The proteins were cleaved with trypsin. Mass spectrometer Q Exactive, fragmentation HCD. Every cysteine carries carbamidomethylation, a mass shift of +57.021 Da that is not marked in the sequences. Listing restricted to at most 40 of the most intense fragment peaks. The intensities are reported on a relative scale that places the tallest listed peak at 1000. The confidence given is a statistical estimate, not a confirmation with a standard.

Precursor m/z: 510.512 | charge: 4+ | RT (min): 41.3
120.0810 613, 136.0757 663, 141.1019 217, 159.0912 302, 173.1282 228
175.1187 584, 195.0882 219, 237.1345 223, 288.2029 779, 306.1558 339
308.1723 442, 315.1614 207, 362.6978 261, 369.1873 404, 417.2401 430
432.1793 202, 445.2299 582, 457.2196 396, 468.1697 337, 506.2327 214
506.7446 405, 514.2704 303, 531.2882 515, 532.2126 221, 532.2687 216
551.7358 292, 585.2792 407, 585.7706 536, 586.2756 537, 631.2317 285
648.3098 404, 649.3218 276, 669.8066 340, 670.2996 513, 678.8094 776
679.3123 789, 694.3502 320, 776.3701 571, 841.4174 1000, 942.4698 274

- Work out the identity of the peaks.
  y1 175.12, y4 648.31, y5 776.37, y6++ 457.22, y7++ 506.74, y10++ 649.32, y13+++ 532.27, b2 195.09, b3 308.17, b4 445.23, b6++ 315.16, b10++ 514.27, y16-H2O++ 942.47, b6-H2O++ 306.16, b7-H2O++ 362.70, internal VH 237.13, imm. F 120.08, imm. Y 136.08

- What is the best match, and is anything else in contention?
  1. HGIHPSLVADVHQYFYR	near certain

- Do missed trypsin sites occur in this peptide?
  None present.

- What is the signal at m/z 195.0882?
  m/z 195.0882 represents b2, namely the first 2 residues (HG), charge 1+.

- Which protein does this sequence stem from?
  Deubiquitinating protein VCPIP1 (VCPIP1, Q96JH7), residues 425 to 441.